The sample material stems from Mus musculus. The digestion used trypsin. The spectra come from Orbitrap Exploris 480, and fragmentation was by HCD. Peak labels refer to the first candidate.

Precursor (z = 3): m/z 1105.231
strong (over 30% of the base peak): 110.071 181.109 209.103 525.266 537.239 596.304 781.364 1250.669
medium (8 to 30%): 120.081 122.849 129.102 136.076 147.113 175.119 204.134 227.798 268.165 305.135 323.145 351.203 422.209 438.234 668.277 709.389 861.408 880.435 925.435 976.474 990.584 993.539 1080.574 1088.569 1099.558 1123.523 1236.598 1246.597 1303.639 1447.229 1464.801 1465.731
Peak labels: 147.113 y1 +K | 204.134 y2 +G | 351.203 y3 +F | 438.234 y4 +S | 525.266 y5 +S | 596.304 y6 +A | 709.389 y7 +I | 993.539 y10 +GNL | 1080.574 y11 +S | 1250.669 y13 +GL | 1464.801 y15 +TL | 209.103 b2 +HA | 323.145 b3 +N | 422.209 b4 +V | 537.239 b5 +D | 668.277 b6 +M | 781.364 b7 +L | 880.435 b8 +V | 1123.523 b10 +QD | 1236.598 b11 +I | 861.408 b16++ | 925.435 b17++ +Q | 1246.597 b24++ | 129.102 y1-H2O | 305.135 b3-H2O | 181.109 a2 | 1099.558 prec-NH3+++ | 110.071 Imm-H | 120.081 Imm-F | 136.076 Imm-Y
Sequence: HANVDMLVQDIYGGAHQTLGLSGNLIASSFGK (fairly confident, 90%)
Theoretical neutral mass: 3312.6561 Da
Matched intensity: 82%
Bond coverage: 22 of 31
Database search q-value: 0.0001
Protein match: 4'-phosphopantetheine phosphatase (Pank4, Q80YV4)
Measured neutral mass: 3312.671 Da
Residues the ladder does not order: H1-A2, Q9-D10, Y12-H16, T18-L19, G20-L21, G23-N24